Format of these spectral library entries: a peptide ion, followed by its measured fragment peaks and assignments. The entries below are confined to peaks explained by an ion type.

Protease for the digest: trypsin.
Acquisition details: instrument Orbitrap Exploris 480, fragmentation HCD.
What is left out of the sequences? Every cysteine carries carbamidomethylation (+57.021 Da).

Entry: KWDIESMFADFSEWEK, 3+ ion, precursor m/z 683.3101
120.081 100 immonium F
129.102 22 y1-H2O
130.086 6 y1-NH3
147.113 11 y1
159.077 6 int AD-CO
159.092 61 immonium W
187.072 6 int AD
191.085 7 int SM-CO
191.118 4 int FA-CO
201.124 7 int DI-CO
219.080 11 int SM
219.114 5 int FA
229.119 4 int DI
235.108 10 int FS
258.146 6 y2-H2O
276.156 4 y2
316.130 4 int EW
334.140 6 int FAD
462.236 9 y3
591.280 4 y4
672.335 4 b5
678.310 15 y5
741.357 7 b6-H2O
759.368 12 b6
825.380 14 y6
862.414 4 a7
890.403 19 b7
940.404 18 y7
1011.441 14 y8
1158.507 5 y9
Certainty: 99%

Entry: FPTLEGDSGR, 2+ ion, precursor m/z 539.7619
120.081 100 immonium F
158.092 5 y1-NH3
171.113 18 int PT-CO
175.119 13 y1
181.097 10 int PT-H2O
187.144 15 int TL-CO
197.129 5 int TL-H2O
199.108 22 int PT
215.139 8 int TL
217.134 25 a2
243.133 4 int LE
245.129 17 b2
302.148 4 y3-NH3
319.173 37 y3
328.167 6 b3-H2O
346.176 9 b3
434.199 4 y4
441.235 4 int PTLE
466.228 41 y9(2+)
491.221 43 y5
602.252 6 y6-H2O
620.263 66 y6
733.347 66 y7
816.378 8 y8-H2O
834.395 96 y8
931.448 20 y9
Certainty: 99%

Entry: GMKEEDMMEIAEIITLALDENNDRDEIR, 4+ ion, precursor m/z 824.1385
157.134 8 int IA-CO
175.119 20 y1
185.128 13 int IA
187.144 10 int IT-CO
197.129 9 int IT-H2O
201.087 17 int AE
215.139 18 int IT
243.134 8 int EI
261.091 10 int ME
288.203 24 y2
314.171 14 int EIA
417.245 8 y3
575.248 8 b5
580.768 36 y9(2+)
638.281 9 y10(2+)
688.371 8 y5
690.276 8 b6
694.825 30 y11(2+)
730.342 62 y12(2+)
786.884 50 y13(2+)
821.313 16 b7
837.407 100 y14(2+)
893.949 85 y15(2+)
950.492 37 y16(2+)
1015.012 42 y17(2+)
1050.533 37 y18(2+)
1081.400 33 b9
1107.079 9 y19(2+)
1194.481 9 b10
1394.562 19 b12
Certainty: 99%

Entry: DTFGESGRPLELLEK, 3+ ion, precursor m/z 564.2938
120.081 100 immonium F
129.102 38 y1-H2O
130.086 21 y1-NH3
147.113 43 y1
189.087 36 a2
199.071 10 b2-H2O
217.082 20 b2
258.145 19 y2-H2O
276.156 18 y2
346.140 6 b3-H2O
364.151 6 b3
389.240 12 y3
571.333 9 y10(2+)
635.853 9 y11(2+)
664.365 41 y12(2+)
737.898 26 y13(2+)
Certainty: 99%

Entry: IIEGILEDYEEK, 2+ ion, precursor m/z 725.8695
129.102 33 y1-H2O
130.086 13 y1-NH3
136.076 22 immonium Y
143.118 6 int GI-CO
147.113 20 y1
171.113 4 int GI
187.071 7 int EG
199.181 100 a2
215.139 10 int IE-CO
227.176 38 b2
243.134 14 int IE
258.145 7 y2-H2O
276.155 9 y2
300.156 18 int IEG
356.218 5 b3
358.160 5 int LED
385.245 5 a4
387.188 7 y3-H2O
395.229 5 b4-H2O
405.198 5 y3
408.140 5 int EDY
413.240 17 b4
537.183 4 int EDYE
568.262 19 y4
683.288 20 y5
794.315 4 y6-H2O
812.330 26 y6
925.414 42 y7
1038.498 7 y8
1095.521 34 y9
1206.551 13 y10-H2O
1224.563 48 y10
Certainty: 99%